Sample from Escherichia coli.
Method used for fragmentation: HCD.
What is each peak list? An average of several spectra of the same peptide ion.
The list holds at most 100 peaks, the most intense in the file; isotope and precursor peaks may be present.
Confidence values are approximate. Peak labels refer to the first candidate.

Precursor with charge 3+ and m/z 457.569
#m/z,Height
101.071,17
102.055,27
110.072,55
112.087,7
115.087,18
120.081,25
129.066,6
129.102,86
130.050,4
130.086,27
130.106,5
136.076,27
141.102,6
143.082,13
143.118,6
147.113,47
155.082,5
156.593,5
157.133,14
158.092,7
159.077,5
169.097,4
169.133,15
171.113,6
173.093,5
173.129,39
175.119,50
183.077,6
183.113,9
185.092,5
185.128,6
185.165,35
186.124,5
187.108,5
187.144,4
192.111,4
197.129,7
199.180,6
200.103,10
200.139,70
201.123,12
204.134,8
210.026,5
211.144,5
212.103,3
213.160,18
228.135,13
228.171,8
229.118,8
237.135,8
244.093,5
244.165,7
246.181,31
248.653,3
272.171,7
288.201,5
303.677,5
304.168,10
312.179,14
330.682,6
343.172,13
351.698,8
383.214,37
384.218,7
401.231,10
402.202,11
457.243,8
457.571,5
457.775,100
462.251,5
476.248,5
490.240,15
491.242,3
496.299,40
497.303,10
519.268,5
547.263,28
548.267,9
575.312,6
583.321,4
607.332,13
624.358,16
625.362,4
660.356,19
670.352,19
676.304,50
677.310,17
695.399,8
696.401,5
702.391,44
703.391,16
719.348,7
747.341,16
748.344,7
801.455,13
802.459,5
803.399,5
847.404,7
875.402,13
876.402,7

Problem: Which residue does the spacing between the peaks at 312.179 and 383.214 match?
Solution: That is a gap of 71.035, so it matches alanine (A) (residue mass 71.037).

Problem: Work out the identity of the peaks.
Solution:
- immonium Q, 101.071
- immonium E, 102.055
- immonium H, 110.072
- immonium R-NH3, 112.087
- immonium F, 120.081
- y2++, 156.593
- y1-NH3, 158.092
- y1, 175.119
- y3++, 192.111
- y4++, 248.653
- y5-NH3++, 304.168
- y2, 312.179
- b3, 343.172
- y3, 383.214
- int AQLA, 384.218
- parent+++, 457.571
- a4, 462.251
- b4, 490.240
- b4 iso1, 491.242
- y4, 496.299
- y4 iso1, 497.303
- a5, 519.268
- b5, 547.263
- b5 iso1, 548.267
- y5-NH3, 607.332
- y5, 624.358
- y5 iso1, 625.362
- b6, 676.304
- b6 iso1, 677.310
- y6, 695.399
- y6 iso1, 696.401
- a7, 719.348
- b7, 747.341
- b7 iso1, 748.344
- a8, 847.404
- b8, 875.402
- b8 iso1, 876.402

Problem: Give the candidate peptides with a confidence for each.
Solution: RDAFGEAQLAHR (0.99)

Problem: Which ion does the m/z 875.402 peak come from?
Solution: It is b8 at m/z 875.402: the first 8 residues (RDAFGEAQ), charge 1+.

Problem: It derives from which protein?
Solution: 2-succinyl-5-enolpyruvyl-6-hydroxy-3-cyclohexene-1-carboxylate synthase (menD, P17109), residues 364 to 375.

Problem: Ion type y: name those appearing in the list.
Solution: y1, y2, y3, y4, y5 and y6.